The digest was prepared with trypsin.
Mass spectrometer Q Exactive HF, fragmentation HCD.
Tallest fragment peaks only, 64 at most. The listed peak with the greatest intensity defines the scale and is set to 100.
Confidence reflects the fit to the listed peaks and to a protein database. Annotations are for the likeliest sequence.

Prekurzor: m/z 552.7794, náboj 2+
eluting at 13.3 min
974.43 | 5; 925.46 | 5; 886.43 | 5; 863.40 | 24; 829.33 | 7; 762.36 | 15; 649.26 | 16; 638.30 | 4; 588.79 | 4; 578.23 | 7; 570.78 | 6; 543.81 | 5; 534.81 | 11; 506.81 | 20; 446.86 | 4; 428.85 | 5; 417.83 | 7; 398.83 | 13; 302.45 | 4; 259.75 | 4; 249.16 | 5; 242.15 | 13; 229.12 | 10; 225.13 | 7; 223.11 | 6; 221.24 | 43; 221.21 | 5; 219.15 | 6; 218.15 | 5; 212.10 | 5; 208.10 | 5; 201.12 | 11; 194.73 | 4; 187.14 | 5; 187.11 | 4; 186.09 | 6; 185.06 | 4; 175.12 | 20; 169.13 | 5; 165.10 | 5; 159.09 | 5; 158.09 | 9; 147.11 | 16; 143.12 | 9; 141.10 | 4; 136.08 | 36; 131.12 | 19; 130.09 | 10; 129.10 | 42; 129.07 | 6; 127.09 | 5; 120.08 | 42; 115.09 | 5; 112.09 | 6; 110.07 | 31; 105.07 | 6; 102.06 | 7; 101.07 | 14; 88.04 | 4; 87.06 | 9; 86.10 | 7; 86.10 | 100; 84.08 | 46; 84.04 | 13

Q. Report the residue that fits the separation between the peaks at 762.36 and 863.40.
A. The difference is 101.04, which corresponds to threonine (T), residue mass 101.05.

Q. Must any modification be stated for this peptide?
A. Yes. Modification entry: carbamidomethylation on C8.

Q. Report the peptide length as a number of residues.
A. Peptide length = 9 residues.

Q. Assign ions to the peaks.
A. {"175.12": "y1+ +R", "578.23": "y4+ +ENC(cam)", "649.26": "y5+ +A", "762.36": "y6+ +L", "863.40": "y7+ +T", "242.15": "b2+ +LQ", "158.09": "y1-NH3+", "974.43": "y8-NH3+", "225.13": "b2-NH3+", "84.04": "imm E-H2O", "86.10": "imm L/I", "87.06": "imm N", "101.07": "imm Q", "102.06": "imm E", "112.09": "imm R-NH3"}

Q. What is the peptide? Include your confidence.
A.
1) LQTLAENC(cam)R - 0.99

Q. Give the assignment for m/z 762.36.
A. The signal at m/z 762.36 is annotated y6+: the last 6 residues (LAENCR), charge 1+.

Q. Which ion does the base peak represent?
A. m/z 86.10 is labelled imm L/I, which refers to the immonium ion of leucine or isoleucine.

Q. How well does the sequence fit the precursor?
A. Computed m/z 552.7769, giving +4.4 ppm error.